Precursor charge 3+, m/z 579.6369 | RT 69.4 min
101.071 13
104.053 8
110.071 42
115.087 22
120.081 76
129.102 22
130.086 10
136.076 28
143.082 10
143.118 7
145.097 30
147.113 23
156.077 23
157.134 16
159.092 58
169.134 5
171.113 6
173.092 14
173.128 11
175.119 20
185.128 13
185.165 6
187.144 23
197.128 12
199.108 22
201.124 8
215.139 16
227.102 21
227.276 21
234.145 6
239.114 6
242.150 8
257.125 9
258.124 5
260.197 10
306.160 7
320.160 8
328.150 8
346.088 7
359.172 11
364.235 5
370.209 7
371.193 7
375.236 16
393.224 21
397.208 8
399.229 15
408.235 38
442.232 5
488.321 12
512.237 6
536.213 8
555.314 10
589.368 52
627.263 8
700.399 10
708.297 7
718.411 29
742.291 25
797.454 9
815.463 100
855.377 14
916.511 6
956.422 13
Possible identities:
#1 LALEAGLLTLDDDYSK - almost certain, 99%
Monoisotopic mass: 1735.8880 Da | Precursor mass error: +0.5 ppm | Explained intensity: 20% | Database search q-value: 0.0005 | Precursor neutral mass: 1735.889 Da | Order not fixed by the main ion series: L1-A2, L3-G6
Interpreted peaks: immonium Y (136.076), y6 (742.291), y1 (147.113), y3^2 (199.108), y1-18 (129.102), a2 (157.134), y7 (855.377), y8 (956.422), b2 (185.128), b6 (555.314), y1-17 (130.086), y3 (397.208), y5 (627.263), y2 (234.145), y4 (512.237)

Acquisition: Protease: trypsin. Tandem mass spectra were obtained by HCD.